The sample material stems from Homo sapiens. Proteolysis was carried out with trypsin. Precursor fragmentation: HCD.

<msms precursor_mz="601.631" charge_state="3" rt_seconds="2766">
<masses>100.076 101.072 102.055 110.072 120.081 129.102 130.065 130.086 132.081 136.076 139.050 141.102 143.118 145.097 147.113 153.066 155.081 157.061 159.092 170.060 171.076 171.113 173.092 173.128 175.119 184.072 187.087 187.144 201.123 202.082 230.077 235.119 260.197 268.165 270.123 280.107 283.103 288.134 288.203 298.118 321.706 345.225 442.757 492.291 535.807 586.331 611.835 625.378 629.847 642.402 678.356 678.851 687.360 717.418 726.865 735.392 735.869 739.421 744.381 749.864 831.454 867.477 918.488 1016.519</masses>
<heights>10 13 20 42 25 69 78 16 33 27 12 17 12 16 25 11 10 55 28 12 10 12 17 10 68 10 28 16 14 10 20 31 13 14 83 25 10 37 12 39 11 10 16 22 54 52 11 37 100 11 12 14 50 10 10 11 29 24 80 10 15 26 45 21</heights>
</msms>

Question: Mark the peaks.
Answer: 175.119 is y1; 288.203 is y2; 642.402 is y5; 321.706 is y5++; 442.757 is y7++; 492.291 is y8++; 535.807 is y9++; 586.331 is y10++; 629.847 is y11++; 687.360 is y12++; 744.381 is y13++; 625.378 is y5-NH3; 739.421 is y6-NH3; 867.477 is y7-NH3; 678.356 is y12-H2O++; 678.851 is y12-NH3++; 735.869 is y13-NH3++; 298.118 is b2-H2O; 102.055 is a1; 288.134 is a2; 202.082 is int ND-CO; 230.077 is int ND; 101.072 is imm(Q); 159.092 is imm(W)

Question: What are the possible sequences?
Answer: EWNDSTSVQNPTRLR (0.99)

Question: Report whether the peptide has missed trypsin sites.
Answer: After R13; 1 in total.